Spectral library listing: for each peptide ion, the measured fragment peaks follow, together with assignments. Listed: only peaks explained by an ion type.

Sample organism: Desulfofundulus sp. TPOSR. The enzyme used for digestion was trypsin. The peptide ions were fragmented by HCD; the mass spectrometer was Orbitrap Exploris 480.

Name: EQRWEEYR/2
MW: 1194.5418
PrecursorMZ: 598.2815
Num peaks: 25
102.055 10 a1
112.087 8 R-NH3 immonium
136.076 18 Y immonium
158.093 10 y1-NH3
159.092 6 W immonium
175.120 37 y1
240.099 6 b2-H2O
258.108 5 b2
321.156 14 y2-NH3
338.184 100 y2
414.208 9 b3
449.218 5 y3-H2O
467.224 17 y3
525.248 16 y7-NH3²⁺
533.758 72 y7²⁺
589.269 50 p-H2O²⁺
589.773 72 p-NH3²⁺
596.262 16 y4
729.334 18 b5
782.351 20 y5
830.381 12 a6
840.370 11 b6-H2O
841.351 14 b6-NH3
858.380 59 b6
921.423 13 y6-NH3
Conf.: 0.99

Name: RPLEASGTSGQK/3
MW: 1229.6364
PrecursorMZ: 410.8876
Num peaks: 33
102.055 28 E immonium
112.087 6 R-NH3 immonium
129.103 75 y1-H2O
130.087 7 y1-NH3
131.083 5 int(AS-CO)
145.061 6 int(SG)
147.114 17 y1
159.079 6 int(AS)
175.120 11 b3-H2O²⁺
248.648 8 b4²⁺
254.162 22 b2
280.148 10 y6-H2O²⁺
323.664 14 y7-H2O²⁺
332.193 15 y3
339.253 5 a3
347.189 5 b7-H2O²⁺
349.236 8 b3-H2O
367.247 48 b3
401.218 6 y4-H2O
419.228 34 y4
468.296 11 a4
496.290 100 b4
520.277 17 y5
539.330 18 a5
559.287 15 y6-H2O
567.325 47 b5
626.367 8 a6
646.322 18 y7-H2O
654.355 6 b6
664.333 31 y7
711.380 11 b7
717.358 9 y8-H2O
735.365 9 y8
Conf.: 0.99